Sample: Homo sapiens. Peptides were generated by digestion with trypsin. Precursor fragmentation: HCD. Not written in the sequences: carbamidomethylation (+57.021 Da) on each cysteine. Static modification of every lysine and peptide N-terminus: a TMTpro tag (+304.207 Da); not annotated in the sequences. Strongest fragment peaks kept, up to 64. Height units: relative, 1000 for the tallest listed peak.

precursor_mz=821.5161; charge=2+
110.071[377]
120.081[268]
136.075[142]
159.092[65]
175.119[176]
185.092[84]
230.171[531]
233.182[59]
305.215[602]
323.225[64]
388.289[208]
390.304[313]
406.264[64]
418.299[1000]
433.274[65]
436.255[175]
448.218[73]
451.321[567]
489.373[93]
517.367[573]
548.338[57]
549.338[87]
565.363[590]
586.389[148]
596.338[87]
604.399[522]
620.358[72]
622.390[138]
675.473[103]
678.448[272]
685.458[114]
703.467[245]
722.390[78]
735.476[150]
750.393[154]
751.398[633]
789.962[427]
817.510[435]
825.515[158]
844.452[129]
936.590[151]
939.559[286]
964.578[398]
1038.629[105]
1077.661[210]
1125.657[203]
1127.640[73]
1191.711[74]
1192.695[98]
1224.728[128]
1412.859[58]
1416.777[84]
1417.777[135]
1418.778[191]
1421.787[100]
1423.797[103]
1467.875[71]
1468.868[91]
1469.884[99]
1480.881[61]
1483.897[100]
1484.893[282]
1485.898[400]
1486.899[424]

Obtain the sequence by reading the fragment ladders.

The precursor ion at m/z 821.5161 carries charge 2+, so its neutral mass is 1641.018 Da.

Take water plus a proton (19.018) as the start and read the y series from the C-terminus:
y1 451.321: +432.303 = K(+304.21)
y2 565.363: +114.042 = N
y3 678.448: +113.085 = L/I
y4 825.515: +147.067 = F
y5 939.559: +114.044 = N
y6 1038.629: +99.070 = V
y7 1125.657: +87.028 = S
y8 1224.728: +99.071 = V
From the last y ion to the intact peptide (MH+): 417.30 = L/I with the terminal +304.21

b-ion series, N-terminus onward, starting at 1.007 (a proton):
b1 418.299: +417.292 = L/I with the terminal +304.21
b2 517.367: +99.068 = V
b3 604.399: +87.032 = S
b4 703.467: +99.068 = V
b5 817.510: +114.043 = N
b6 964.578: +147.068 = F
b7 1077.661: +113.083 = L/I
b8 1191.711: +114.050 = N
Subtracting water and the last b ion from MH+: 432.30 = K(+304.21)

This spectrum was matched to LVSVNFINK, which has a computed mass of 1641.011 Da. Caveat: nothing in these steps tells L from I.

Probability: 99%
Peak identities: 120.081: F immonium, 305.215: tag ion, 390.304: a1, 418.299: b1, 448.218: internal-SVNF, 451.321: y1, 489.373: a2, 517.367: b2, 548.338: y2-NH3, 565.363: y2, 586.389: b3-H2O, 604.399: b3, 675.473: a4, 678.448: y3, 685.458: b4-H2O, 703.467: b4, 817.510: b5, 825.515: y4, 936.590: a6, 939.559: y5, 964.578: b6, 1038.629: y6, 1077.661: b7, 1125.657: y7, 1191.711: b8, 1224.728: y8